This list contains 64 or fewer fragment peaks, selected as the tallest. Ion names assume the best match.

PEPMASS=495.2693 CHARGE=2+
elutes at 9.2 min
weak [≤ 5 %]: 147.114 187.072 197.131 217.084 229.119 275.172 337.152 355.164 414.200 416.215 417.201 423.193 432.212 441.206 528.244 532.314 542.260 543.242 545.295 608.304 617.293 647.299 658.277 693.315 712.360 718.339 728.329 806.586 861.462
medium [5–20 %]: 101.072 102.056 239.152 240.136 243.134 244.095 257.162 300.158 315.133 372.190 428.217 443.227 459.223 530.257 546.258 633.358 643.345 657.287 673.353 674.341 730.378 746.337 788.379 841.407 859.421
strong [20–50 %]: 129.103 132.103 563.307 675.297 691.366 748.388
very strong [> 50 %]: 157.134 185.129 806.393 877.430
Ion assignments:
- y1 +K, 147.114
- y2 +Q, 275.172
- y5 +TGV, 532.314
- y6 +T, 633.358
- y7 +D, 748.388
- y8 +L, 861.462
- y1-H2O, 129.103
- y2-H2O, 257.162
- y7-H2O, 730.378
- a2, 101.072
Likeliest peptide: GALDTTGVQK - 90%
Calculated monoisotopic mass: 988.5189 Da | Precursor mass error: +5.2 ppm | Intensity explained: 12% | Backbone bonds with an ion: 6 of 9 | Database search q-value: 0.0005 | Source protein: Small ribosomal subunit protein uS12 (rpsL, A0A8S0XAM9) | Protein's organism: Acididesulfobacillus acetoxydans | Residues the ladder does not order: G1-A2, T6-V8

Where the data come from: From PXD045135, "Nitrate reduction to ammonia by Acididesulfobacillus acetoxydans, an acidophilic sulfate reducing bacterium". Sampled organism(s): Acididesulfobacillus acetoxydans. Sample details: strain: DSM 29876; material: cells; medium: anoxic basal medium with glycerol and yeast extract; time: mid-exponential phase; treatment: nitrate as electron acceptor (20 mM nitrate). Digestion of the proteins employed trypsin. MS2 spectra: HCD, acquired on Orbitrap Exploris 480.